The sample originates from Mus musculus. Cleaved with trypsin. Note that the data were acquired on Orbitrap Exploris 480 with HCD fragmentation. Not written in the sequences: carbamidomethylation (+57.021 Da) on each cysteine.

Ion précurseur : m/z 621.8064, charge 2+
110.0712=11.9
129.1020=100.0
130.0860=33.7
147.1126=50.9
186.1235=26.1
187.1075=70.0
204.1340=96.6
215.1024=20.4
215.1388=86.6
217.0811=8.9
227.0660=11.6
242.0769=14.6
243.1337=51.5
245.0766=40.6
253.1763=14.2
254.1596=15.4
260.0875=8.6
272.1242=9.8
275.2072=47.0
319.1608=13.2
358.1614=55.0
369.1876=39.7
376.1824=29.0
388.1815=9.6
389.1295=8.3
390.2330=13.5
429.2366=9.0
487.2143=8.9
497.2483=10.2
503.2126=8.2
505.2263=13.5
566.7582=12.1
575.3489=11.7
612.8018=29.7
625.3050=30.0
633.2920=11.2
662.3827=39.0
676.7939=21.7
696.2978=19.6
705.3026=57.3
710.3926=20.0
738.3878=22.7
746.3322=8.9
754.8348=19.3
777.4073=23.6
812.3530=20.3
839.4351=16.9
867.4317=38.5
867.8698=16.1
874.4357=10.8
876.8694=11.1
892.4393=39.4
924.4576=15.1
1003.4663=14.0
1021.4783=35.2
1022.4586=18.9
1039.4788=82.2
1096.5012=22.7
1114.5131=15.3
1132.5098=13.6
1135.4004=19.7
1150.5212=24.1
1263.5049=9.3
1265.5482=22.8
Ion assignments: y1 at 147.1126; y2 at 204.1340; y3 at 319.1608; y4 at 376.1824; y5 at 505.2263; b2 at 254.1596; b3 at 369.1876; b4 at 497.2483; b5 at 625.3050; b6 at 738.3878; b7 at 867.4317; b8 at 924.4576; b9 at 1039.4788; b10 at 1096.5012; y1-H2O at 129.1020; y1-NH3 at 130.0860; y2-H2O at 186.1235; y2-NH3 at 187.1075; y5-H2O at 487.2143; b9-H2O at 1021.4783; b9-NH3 at 1022.4586; a6 at 710.3926; a7 at 839.4351; p-H2O++ at 612.8018; internal LQ[+0.9840]-CO at 215.1388; internal LQ[+0.9840] at 243.1337
Ranking:
1. RPDQQLQ[+0.9840]GDGK (secure, 99%)
Cleavages seen: 9 of 10
Protein match: SERPINE1 mRNA-binding protein 1 (Serbp1, Q9CY58)
Residues: 112-122
Stretches of unproven order: R1-P2